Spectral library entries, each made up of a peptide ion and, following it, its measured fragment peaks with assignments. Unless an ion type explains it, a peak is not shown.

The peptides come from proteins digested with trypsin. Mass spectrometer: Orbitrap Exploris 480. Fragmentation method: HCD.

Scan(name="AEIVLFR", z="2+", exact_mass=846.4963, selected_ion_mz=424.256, peaks=[(102.055,22,"Imm-E"),(120.081,19,"Imm-F"),(158.093,4,"y1-NH3+"),(173.092,77,"a2+"),(175.119,22,"y1+"),(185.165,19,"internal IV-CO"),(201.087,73,"b2+"),(213.160,14,"internal IV"),(286.177,2,"a3+"),(305.160,7,"y2-NH3+"),(314.171,13,"b3+"),(322.187,14,"y2+"),(326.244,2,"internal IVL"),(342.202,2,"internal EIV"),(418.244,4,"y3-NH3+"),(435.272,58,"y3+"),(534.339,89,"y4+"),(647.423,100,"y5+"),(758.455,7,"y6-H2O+"),(776.466,8,"y6+")])
Reliability: 0.99

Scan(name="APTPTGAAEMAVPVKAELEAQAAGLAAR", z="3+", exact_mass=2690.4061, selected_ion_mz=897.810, peaks=[(141.102,54,"a2+"),(169.097,74,"b2+"),(171.113,15,"internal AV"),(175.119,23,"y1+"),(199.108,26,"internal PT"),(270.144,75,"b3+"),(317.194,17,"y3+"),(325.223,20,"internal PVK"),(327.165,14,"internal PTGA"),(398.204,15,"internal PTGAA"),(487.299,33,"y5+"),(558.335,38,"y6+"),(596.306,15,"b7+"),(629.371,44,"y7+"),(638.387,17,"internal PVKAEL"),(699.895,15,"y14++"),(700.394,20,"y14++ isotope"),(757.433,41,"y8+"),(796.384,17,"b9+"),(797.947,37,"y16++"),(798.447,52,"y16++ isotope"),(828.478,62,"y9+"),(927.435,16,"b10+"),(957.509,68,"y10+"),(998.463,24,"b11+"),(1070.597,47,"y11+"),(1097.534,59,"b12+"),(1112.589,23,"y23++"),(1182.612,18,"y12-NH3+"),(1199.636,40,"y12+"),(1211.642,60,"y25++"),(1212.140,100,"y25++ isotope"),(1262.152,18,"y26++"),(1270.671,58,"y13+"),(1293.650,16,"b14+"),(1398.789,13,"y14+"),(1594.896,48,"y16+")])
Reliability: 0.99

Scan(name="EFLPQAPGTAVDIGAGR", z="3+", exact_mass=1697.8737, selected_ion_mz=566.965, peaks=[(102.056,10,"a1+"),(120.081,99,"Imm-F"),(175.119,40,"y1+"),(226.119,50,"internal PQ"),(249.123,37,"a2+"),(259.109,13,"b2-H2O+"),(277.118,59,"b2+"),(297.156,49,"internal PQA"),(360.199,75,"y4+"),(372.192,9,"b3-H2O+"),(390.202,32,"b3+"),(473.282,51,"y5+"),(498.267,11,"y11-H2O++"),(507.271,21,"y11++"),(534.273,9,"y12-NH3++"),(541.260,13,"internal PGTAVD"),(588.310,100,"y6+"),(668.341,10,"b6-H2O+"),(686.354,24,"b6+"),(687.377,47,"y7+"),(758.414,20,"y8+"),(916.490,17,"y10+"),(995.525,15,"y11-H2O+"),(1012.516,9,"b10+"),(1013.537,37,"y11+")])
Reliability: 0.99

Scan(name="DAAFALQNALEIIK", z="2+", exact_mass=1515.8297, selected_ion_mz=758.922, peaks=[(120.081,28,"Imm-F"),(129.102,4,"y1-H2O+"),(130.087,7,"y1-NH3+"),(147.113,24,"y1+"),(159.076,15,"a2+"),(185.128,3,"internal AL"),(187.071,63,"b2+"),(191.118,12,"internal AF-CO"),(219.112,18,"internal AF"),(242.149,4,"internal LQ"),(258.108,100,"b3+"),(260.196,16,"y2+"),(290.150,13,"internal AAF"),(332.197,4,"internal FAL"),(361.186,3,"internal AAFA"),(373.280,11,"y3+"),(377.181,9,"a4+"),(387.165,3,"b4-H2O+"),(405.176,28,"b4+"),(428.212,4,"internal NALE"),(448.218,8,"a5+"),(458.204,3,"b5-H2O+"),(476.213,28,"b5+"),(502.322,15,"y4+"),(589.299,7,"b6+"),(615.406,10,"y5+"),(686.442,12,"y6+"),(783.458,3,"y7-NH3+"),(800.486,38,"y7+"),(902.433,5,"b9+"),(910.536,4,"y8-H2O+"),(911.517,17,"y8-NH3+"),(928.545,53,"y8+"),(1024.605,3,"y9-NH3+"),(1041.628,60,"y9+"),(1095.644,4,"y10-NH3+"),(1112.666,69,"y10+"),(1259.734,20,"y11+"),(1330.781,3,"y12+")])
Reliability: 0.99

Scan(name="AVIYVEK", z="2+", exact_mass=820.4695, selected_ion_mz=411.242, peaks=[(102.055,10,"Imm-E"),(129.102,28,"y1-H2O+"),(130.087,13,"y1-NH3+"),(136.076,100,"Imm-Y"),(143.118,94,"a2+"),(147.113,26,"y1+"),(171.113,28,"b2+"),(249.159,25,"internal IY-CO"),(258.145,17,"y2-H2O+"),(276.155,20,"y2+"),(277.154,20,"internal IY"),(375.226,17,"y3+"),(538.288,29,"y4+"),(651.372,57,"y5+"),(750.441,4,"y6+")])
Reliability: 0.99